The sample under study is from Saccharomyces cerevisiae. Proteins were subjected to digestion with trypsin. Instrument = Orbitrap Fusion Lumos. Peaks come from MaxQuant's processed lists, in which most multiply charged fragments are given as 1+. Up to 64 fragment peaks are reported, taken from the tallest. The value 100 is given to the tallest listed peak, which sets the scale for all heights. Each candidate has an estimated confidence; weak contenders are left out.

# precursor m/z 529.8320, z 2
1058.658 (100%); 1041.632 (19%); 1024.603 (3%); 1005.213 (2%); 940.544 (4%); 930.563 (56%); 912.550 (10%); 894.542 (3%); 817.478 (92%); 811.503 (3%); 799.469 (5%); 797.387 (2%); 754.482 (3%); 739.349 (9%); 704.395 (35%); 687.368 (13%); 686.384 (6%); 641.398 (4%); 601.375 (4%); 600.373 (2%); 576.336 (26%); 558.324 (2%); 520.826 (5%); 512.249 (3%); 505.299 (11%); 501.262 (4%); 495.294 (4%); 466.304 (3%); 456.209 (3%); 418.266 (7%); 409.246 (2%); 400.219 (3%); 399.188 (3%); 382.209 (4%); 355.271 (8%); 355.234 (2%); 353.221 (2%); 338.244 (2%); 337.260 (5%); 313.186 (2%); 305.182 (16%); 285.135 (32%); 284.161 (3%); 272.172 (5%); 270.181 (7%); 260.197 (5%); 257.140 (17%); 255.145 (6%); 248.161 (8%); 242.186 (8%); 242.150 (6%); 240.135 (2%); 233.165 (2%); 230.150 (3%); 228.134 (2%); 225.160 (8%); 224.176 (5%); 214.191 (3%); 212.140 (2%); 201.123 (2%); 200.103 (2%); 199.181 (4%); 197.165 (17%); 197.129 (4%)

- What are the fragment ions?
  1058.658: prec, 817.478: y8, 930.563: y9, 704.395: y7, 576.336: y6, 305.182: y3, 687.368: y7-NH3, 505.299: y5, 912.550: b9, 355.271: b3, 225.160: b2-NH3, 248.161: y2, 242.186: b2, 418.266: y4, 686.384: y7-H2O, 242.150: int(IQ), 224.176: b2-H2O, 337.260: b3-H2O, 799.469: y8-H2O, 520.826: prec-H2O++, 641.398: b6, 400.219: int(IQAS), 811.503: b8, 214.191: a2, 894.542: b9-H2O, 466.304: b4-NH3, 230.150: y2-H2O, 754.482: b7, 200.103: int(QA), 558.324: y6-H2O, 355.234: int(LIQ), 409.246: y8++, 201.123: int(SI), 338.244: b3-NH3, 313.186: int(IQA)

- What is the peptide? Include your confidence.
  KLIQASIGTK (0.99)

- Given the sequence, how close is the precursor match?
  Since the calculated m/z is 529.8320, the error works out to -0.1 ppm.

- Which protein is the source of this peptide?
  T-complex protein 1 subunit gamma (CCT3, P39077), residues 153 to 162.

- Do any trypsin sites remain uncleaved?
  Yes: after K1 (1 in all).

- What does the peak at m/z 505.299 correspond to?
  m/z 505.299 = y5; the last 5 residues (SIGTK), charge 1+.